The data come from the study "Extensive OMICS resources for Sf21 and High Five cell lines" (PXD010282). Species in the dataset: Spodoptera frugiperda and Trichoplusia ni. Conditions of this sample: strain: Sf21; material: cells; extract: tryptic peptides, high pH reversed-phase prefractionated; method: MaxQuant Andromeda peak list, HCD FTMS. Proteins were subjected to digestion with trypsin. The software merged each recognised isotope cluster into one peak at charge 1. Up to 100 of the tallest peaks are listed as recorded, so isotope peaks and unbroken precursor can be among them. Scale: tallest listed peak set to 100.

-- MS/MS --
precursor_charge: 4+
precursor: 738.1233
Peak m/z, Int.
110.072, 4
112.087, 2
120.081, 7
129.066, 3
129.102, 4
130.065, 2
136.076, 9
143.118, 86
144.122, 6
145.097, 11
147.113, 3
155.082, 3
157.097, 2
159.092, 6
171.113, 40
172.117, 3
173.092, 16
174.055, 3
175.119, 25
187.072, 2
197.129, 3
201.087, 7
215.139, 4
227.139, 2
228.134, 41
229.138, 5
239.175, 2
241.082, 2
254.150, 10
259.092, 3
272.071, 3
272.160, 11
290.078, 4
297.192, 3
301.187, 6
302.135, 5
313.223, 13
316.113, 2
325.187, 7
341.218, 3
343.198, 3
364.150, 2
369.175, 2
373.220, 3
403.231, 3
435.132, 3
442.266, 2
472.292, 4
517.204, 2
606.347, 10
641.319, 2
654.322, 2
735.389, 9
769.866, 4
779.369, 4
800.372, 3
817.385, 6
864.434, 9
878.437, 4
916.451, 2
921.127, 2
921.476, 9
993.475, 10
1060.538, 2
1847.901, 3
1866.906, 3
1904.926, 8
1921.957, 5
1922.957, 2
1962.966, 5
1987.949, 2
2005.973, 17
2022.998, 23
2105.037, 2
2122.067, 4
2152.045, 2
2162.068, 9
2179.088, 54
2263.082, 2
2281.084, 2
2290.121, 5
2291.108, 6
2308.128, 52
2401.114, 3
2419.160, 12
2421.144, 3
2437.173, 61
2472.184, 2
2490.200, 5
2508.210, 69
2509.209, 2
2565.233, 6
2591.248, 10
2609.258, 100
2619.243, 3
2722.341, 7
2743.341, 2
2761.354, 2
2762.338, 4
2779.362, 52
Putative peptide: AVGLTAEEGVTGGLRPFTAEEEEQFRR
Match confidence: 99%
Alternative assignments: n/a
Modified residues: none; Chemical formula: C127H201N37O44; Calculated monoisotopic mass: 2948.4628 Da; Precursor mass error: +0.4 ppm; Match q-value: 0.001; Observed mass: 2948.464 Da; Residues the ladder does not order: A1-V2, G12-R15, P16-E20
Identified fragments: {"112.087": "R-NH3 immonium", "120.081": "F immonium", "129.102": "int. VG-CO", "143.118": "a2+", "144.122": "a2+ 13C", "145.097": "int. TA-CO", "155.082": "int. TA-H2O", "157.097": "int. VG", "171.113": "b2+", "172.117": "b2+ 13C", "173.092": "int. TA", "175.119": "y1+", "187.072": "int. EG", "197.129": "int. LT-H2O", "201.087": "int. AE", "215.139": "int. LT", "228.134": "b3+", "229.138": "b3+ 13C", "241.082": "int. EE-H2O", "254.150": "int. GLT-H2O", "259.092": "int. EE", "272.160": "int. GLT", "302.135": "int. TAE", "313.223": "a4+", "316.113": "int. EEG", "341.218": "b4+", "343.198": "int. GLTA", "442.266": "b5+", "606.347": "y4+", "641.319": "y16+++", "735.389": "y5+", "769.866": "y12++", "864.434": "y6+", "993.475": "y7+", "1847.901": "y15-NH3+", "1904.926": "y16-NH3+", "1921.957": "y16+", "1922.957": "y16+ 13C", "2005.973": "y17-NH3+", "2022.998": "y17+", "2105.037": "y18-NH3+", "2122.067": "y18+", "2162.068": "y19-NH3+", "2179.088": "y19+", "2290.121": "y20-H2O+", "2291.108": "y20-H2O+ 13C", "2308.128": "y20+", "2419.160": "y21-H2O+", "2437.173": "y21+", "2472.184": "b24+", "2490.200": "y22-H2O+", "2508.210": "y22+", "2509.209": "y22+ 13C", "2591.248": "y23-H2O+", "2609.258": "y23+", "2619.243": "b25+", "2722.341": "y24+", "2761.354": "y25-H2O+", "2762.338": "y25-H2O+ 13C", "2779.362": "y25+"}